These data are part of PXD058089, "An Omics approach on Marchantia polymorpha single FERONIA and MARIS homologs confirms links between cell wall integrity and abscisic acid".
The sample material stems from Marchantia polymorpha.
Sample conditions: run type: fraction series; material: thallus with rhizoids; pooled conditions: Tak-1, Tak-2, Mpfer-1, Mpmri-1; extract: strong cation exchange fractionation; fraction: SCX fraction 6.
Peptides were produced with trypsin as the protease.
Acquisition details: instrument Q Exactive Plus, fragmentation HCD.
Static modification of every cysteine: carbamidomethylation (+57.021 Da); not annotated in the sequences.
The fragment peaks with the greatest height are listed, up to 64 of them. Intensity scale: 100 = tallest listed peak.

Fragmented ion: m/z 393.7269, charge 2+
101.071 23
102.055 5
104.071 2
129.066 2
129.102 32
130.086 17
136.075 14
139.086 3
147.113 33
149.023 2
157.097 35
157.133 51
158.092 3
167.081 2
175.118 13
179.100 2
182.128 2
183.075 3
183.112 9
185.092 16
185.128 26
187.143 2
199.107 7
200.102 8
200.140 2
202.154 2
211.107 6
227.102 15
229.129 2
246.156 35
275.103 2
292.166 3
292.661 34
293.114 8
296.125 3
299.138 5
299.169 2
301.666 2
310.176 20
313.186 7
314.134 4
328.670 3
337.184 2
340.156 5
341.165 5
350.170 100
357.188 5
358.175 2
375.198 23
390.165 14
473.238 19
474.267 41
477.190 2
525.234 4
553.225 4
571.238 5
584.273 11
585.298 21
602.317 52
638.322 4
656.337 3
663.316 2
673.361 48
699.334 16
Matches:
- LAQVEAR (99%)
PTMs: none
Theoretical neutral mass: 785.4396 Da
Explained intensity: 42%
Cleavages seen: 6 of 6
Residues the ladder does not order: none
What each peak is: a(2)+ (157.13), y(6)+ (673.36), y(4)+ (474.27), y(2)+ (246.16), y(5)-H2O++ (292.66), b(2)+ (185.13), y(3)+ (375.20), imm Q (101.07), y(5)-NH3+ (585.30), y(1)+ (175.12), AQ internal (200.10), b(3)+ (313.19), y(3)-H2O+ (357.19), imm E (102.06), y(1)-NH3+ (158.09), y(6)-NH3++ (328.67), y(6)-NH3+ (656.34), y(5)++ (301.67), y(6)++ (337.18), y(3)-NH3+ (358.18), AQV internal (299.17), y(2)-NH3+ (229.13)